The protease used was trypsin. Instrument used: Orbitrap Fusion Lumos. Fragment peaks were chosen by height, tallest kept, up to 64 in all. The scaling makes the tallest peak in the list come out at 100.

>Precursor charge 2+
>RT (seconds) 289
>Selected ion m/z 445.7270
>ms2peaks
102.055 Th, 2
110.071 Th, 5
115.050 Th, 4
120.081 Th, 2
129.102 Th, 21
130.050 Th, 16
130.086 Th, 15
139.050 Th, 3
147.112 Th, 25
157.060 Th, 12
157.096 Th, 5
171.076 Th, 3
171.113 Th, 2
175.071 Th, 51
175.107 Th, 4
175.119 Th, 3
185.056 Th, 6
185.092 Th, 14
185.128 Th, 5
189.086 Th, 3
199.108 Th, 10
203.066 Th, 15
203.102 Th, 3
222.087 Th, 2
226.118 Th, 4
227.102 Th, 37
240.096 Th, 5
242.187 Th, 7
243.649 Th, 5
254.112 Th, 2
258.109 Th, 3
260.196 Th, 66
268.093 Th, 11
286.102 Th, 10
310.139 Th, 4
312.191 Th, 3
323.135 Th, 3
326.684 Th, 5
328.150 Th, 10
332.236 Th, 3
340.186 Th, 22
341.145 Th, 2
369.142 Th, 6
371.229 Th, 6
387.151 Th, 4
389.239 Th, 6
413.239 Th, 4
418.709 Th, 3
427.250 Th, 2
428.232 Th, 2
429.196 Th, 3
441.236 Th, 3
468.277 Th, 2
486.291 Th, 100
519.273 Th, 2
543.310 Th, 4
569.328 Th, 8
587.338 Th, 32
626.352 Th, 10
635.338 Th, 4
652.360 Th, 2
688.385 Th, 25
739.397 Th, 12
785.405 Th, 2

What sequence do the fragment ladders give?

Precursor (2+) at m/z 445.7270: neutral mass 889.439 Da.

For the y series, read from the C-terminus and start from water plus a proton (19.018):
y1 147.112: +128.094 = K
y2 260.196: +113.084 = L/I
y3 389.239: +129.043 = E
y4 486.291: +97.052 = P
y5 587.338: +101.047 = T
y6 688.385: +101.047 = T
Subtract the last y ion from the whole peptide (MH+): 202.06 = tentatively A + M, or D + S, order unknown

Putting the steps together: [gap 202.06]TTPELK. This is not a full sequence. Mass does not tell L from I, so L stands for either.

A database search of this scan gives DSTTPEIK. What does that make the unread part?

DS accounts for the 202.06 gap (calc. 202.059).
Whole peptide: calculated 889.439 Da, measured 889.439.

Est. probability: 99%
Ions assigned: 102.055 is imm. E; 129.102 is y1-H2O; 130.086 is y1-NH3; 147.112 is y1; 171.076 is internal-ST-H2O; 171.113 is internal-TP-CO; 175.071 is a2; 175.107 is internal-TT-CO; 185.056 is b2-H2O; 185.092 is internal-TT-H2O; 189.086 is internal-ST; 199.108 is internal-TP; 203.066 is b2; 203.102 is internal-TT; 227.102 is internal-PE; 242.187 is y2-H2O; 243.649 is y4^2; 260.196 is y2; 286.102 is b3-H2O; 310.139 is internal-TPE-H2O; 328.150 is internal-TPE; 340.186 is internal-PEI; 371.229 is y3-H2O; 387.151 is b4-H2O; 389.239 is y3; 429.196 is internal-TTPE; 441.236 is internal-TPEI; 468.277 is y4-H2O; 486.291 is y4; 569.328 is y5-H2O; 587.338 is y5; 688.385 is y6